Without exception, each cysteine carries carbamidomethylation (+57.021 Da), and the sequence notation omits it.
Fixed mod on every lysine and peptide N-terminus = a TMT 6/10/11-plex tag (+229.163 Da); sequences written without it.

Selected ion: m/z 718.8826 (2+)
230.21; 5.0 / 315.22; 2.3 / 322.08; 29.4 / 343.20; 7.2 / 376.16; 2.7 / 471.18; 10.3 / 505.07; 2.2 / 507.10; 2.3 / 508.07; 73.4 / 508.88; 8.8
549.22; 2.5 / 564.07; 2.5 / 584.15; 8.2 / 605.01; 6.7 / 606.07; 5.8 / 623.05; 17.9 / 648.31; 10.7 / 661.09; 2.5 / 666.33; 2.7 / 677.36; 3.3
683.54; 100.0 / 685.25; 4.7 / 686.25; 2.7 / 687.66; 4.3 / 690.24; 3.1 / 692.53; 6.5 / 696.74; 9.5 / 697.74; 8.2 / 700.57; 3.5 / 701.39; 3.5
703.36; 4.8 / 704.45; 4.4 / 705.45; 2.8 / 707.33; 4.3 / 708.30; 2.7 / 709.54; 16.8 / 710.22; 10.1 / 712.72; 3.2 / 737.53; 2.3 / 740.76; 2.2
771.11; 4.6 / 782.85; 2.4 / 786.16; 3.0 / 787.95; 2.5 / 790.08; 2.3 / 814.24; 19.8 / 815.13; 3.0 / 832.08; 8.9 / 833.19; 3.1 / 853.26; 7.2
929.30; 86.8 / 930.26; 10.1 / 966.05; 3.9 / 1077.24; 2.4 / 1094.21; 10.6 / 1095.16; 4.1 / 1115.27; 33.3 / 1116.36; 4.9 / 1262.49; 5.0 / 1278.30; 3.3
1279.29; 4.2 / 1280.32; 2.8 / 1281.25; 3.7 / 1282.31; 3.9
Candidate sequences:
  LQITEN(deam)GEFR | confident, 99%
Modified residues: deamidation on N6
Calculated monoisotopic mass: 1435.7510 Da
Intensity explained: 59%
Order not shown by the fragments: G7-E8
Interpreted peaks: b6 = 929.30 | y4 = 508.07 | b8 = 1115.27 | y2 = 322.08 | b5 = 814.24 | y5 = 623.05 | precursor-H2O++ = 709.54 | y9 = 1094.21 | b2 = 471.18 | b6 M+1 = 930.26 | y4 M+1 = 508.88 | b3 = 584.15 | b1 = 343.20 | y7 = 853.26 | y5-H2O = 605.01 | b9 = 1262.49 | b8 M+1 = 1116.36 | b4 = 685.25 | y9 M+1 = 1095.16 | b5 M+1 = 815.13 | b4 M+1 = 686.25 | y9-NH3 = 1077.24 | a1 = 315.22

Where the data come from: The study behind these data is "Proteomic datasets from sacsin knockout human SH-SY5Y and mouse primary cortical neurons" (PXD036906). Sample species: Mus musculus. Proteins were subjected to digestion with trypsin. MS/MS fragmentation: CID. MS2 resolution: low (0.5 m/z tolerance).